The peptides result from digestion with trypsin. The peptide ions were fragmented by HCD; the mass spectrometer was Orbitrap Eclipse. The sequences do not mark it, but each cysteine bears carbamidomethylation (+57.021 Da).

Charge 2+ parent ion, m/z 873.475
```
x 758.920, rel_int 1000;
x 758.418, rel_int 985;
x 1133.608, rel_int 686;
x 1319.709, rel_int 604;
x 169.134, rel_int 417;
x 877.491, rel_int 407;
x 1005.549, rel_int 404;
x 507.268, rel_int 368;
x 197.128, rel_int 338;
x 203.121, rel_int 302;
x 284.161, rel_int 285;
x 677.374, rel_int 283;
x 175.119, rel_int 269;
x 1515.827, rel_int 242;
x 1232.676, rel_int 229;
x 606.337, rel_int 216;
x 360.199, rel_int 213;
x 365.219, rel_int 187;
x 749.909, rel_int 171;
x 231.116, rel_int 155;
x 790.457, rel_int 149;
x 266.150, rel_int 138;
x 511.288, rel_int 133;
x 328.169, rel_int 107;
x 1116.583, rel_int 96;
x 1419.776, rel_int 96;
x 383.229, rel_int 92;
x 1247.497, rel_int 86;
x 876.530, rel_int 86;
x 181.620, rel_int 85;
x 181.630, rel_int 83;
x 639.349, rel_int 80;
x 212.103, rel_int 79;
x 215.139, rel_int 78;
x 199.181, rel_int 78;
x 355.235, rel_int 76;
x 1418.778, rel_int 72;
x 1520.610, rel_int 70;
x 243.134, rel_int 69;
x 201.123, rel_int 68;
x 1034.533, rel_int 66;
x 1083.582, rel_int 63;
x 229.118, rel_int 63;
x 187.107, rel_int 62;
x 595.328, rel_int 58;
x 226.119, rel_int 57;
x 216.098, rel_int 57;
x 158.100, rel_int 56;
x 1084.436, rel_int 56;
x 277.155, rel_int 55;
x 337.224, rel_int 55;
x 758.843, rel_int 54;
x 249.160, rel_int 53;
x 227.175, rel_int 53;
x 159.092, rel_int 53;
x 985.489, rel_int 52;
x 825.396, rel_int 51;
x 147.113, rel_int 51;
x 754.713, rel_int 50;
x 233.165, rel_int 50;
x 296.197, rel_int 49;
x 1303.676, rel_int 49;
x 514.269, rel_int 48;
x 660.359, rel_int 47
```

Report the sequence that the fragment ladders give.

Precursor (2+) at m/z 873.475: neutral mass 1744.935 Da.

y ladder (C-terminus first), start = water + proton (19.018):
y1 175.119: +156.101 = R
y3 360.199: +185.080 = perhaps A + N, or G + Q (order unknown)
y4 507.268: +147.069 = F
y5 606.337: +99.069 = V
y6 677.374: +71.037 = A
y7 790.457: +113.083 = L/I
y8 877.491: +87.034 = S
y9 1005.549: +128.058 = Q
y10 1133.608: +128.059 = Q
y11 1232.676: +99.068 = V
y12 1319.709: +87.033 = S
y13 1418.778: +99.069 = V
y14 1515.827: +97.049 = P
Remaining mass between the last y ion and MH+: 230.12 = perhaps M + V (order unknown)

Series: b; read from: N-terminus; start: a proton (1.007):
b2 231.116: +230.109 = perhaps E + T, or M + V (order unknown)
b3 328.169: +97.053 = P
b5 514.269: +186.100 = perhaps S + V (order unknown)

Reading, N- to C-terminus: [230.109]PVSVQQSLAVF[185.080]R (unresolved stretches are given as masses). Mass does not tell L from I, so L stands for either.

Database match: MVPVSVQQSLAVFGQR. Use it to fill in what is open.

Gap 230.109 -> MV (230.109)
Gap 185.080 -> GQ (185.080)
Whole peptide: calculated 1744.929 Da, measured 1744.935.

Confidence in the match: 0.99
Peak labels:
- 169.134: internal-VP-CO
- 175.119: y1+
- 187.107: internal-VS
- 197.128: internal-VP
- 201.123: internal-SL
- 203.121: a2+
- 216.098: internal-QS
- 231.116: b2+
- 266.150: internal-PVS-H2O
- 284.161: internal-PVS
- 296.197: internal-VPV
- 328.169: b3+
- 360.199: y3+
- 383.229: internal-VPVS
- 507.268: y4+
- 511.288: internal-PVSVQ
- 514.269: b5+
- 595.328: b6-H2O+
- 606.337: y5+
- 639.349: internal-PVSVQQ
- 660.359: y12++
- 677.374: y6+
- 749.909: y14-NH3++
- 758.418: y14++
- 758.920: y14++ isotope
- 790.457: y7+
- 877.491: y8+
- 1005.549: y9+
- 1116.583: y10-NH3+
- 1133.608: y10+
- 1232.676: y11+
- 1319.709: y12+
- 1418.778: y13+
- 1419.776: y13+ isotope
- 1515.827: y14+